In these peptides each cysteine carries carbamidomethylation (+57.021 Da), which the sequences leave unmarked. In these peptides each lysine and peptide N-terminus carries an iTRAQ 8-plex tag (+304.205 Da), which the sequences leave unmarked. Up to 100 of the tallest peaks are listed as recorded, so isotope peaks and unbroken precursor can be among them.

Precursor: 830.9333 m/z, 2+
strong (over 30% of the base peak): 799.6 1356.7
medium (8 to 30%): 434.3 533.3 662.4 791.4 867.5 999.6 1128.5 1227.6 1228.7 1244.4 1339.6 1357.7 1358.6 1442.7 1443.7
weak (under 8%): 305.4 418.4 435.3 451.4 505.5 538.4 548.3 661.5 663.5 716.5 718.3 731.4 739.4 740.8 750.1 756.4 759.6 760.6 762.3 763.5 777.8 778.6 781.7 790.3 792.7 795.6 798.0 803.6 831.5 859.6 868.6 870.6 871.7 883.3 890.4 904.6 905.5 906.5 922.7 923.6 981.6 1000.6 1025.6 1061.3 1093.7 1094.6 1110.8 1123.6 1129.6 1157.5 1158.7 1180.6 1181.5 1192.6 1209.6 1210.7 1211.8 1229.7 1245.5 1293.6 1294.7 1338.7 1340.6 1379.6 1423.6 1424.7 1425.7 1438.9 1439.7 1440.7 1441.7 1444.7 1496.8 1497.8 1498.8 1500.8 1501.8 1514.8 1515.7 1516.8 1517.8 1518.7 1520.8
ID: EVEENW[+31.9898]SK
Confidence: 90%
Modifications: dioxidation on W6
Formula: C58[13C]14H113N17[15N]2O25
Matched intensity: 27%
Bonds covered: 7 of 7
Fragment assignments: 434.3 [b1]; 435.3 [b1 iso1]; 451.4 [y1]; 505.5 [a2]; 533.3 [b2]; 538.4 [y2]; 662.4 [b3]; 663.5 [b3 iso1]; 739.4 [y3-NH3]; 756.4 [y3]; 791.4 [b4]; 870.6 [y4]; 871.7 [y4 iso1]; 905.5 [b5]; 906.5 [b5 iso1]; 981.6 [y5-H2O]; 999.6 [y5]; 1000.6 [y5 iso1]; 1123.6 [b6]; 1128.5 [y6]; 1129.6 [y6 iso1]; 1192.6 [b7-H2O]; 1209.6 [y7-H2O]; 1227.6 [y7]; 1228.7 [y7 iso1]

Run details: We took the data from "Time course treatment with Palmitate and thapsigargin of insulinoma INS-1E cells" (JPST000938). The material is from Rattus rattus. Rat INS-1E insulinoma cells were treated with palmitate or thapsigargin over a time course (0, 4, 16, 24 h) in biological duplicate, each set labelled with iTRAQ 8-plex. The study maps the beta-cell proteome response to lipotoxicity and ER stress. Conditions of this sample: material: INS-1E insulinoma cells; strain: INS-1E. Cleaved with trypsin. Measured on LTQ Orbitrap Velos (CID). Fragments were measured at unit resolution, so match them within 0.5 m/z.